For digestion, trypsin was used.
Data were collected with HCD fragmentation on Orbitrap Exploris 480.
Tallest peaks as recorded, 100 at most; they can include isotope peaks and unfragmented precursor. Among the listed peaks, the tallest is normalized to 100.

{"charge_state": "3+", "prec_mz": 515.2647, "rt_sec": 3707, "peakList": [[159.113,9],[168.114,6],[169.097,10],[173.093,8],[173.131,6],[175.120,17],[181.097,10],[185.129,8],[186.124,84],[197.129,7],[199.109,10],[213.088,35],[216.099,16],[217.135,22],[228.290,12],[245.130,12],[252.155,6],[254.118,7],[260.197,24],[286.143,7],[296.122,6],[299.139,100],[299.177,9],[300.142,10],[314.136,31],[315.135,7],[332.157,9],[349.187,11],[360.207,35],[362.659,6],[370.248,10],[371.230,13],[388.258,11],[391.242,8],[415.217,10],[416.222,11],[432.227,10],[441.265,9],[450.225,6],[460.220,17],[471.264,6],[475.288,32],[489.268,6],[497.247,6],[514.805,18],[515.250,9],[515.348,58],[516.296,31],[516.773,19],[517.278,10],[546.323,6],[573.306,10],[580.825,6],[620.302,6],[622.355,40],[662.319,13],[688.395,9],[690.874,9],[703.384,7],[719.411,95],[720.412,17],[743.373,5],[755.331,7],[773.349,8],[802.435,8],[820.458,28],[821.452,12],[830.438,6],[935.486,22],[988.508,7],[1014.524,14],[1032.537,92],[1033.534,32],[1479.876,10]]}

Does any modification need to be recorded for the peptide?
No, there is none to report.

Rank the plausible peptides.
{"YYGKPDTPFSQLK": "confident"}

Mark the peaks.
int TP-H2O at 181.10 | int GK at 186.12 | int TP at 199.11 | int PD at 213.09 | int SQ at 216.10 | int PF-CO at 217.14 | int PF at 245.13 | y2 at 260.20 | a2 at 299.14 | a2 M+1 at 300.14 | int PDT at 314.14 | int YGK at 349.19 | y6++ at 360.21 | y3-H2O at 370.25 | y3-NH3 at 371.23 | y3 at 388.26 | int PFSQ at 460.22 | y4 at 475.29 | int PFSQL at 573.31 | y10++ at 580.83 | y5 at 622.36 | y6 at 719.41 | y6 M+1 at 720.41 | y7 at 820.46 | y8 at 935.49 | y9-H2O at 1014.52 | y9 at 1032.54 | y9 M+1 at 1033.53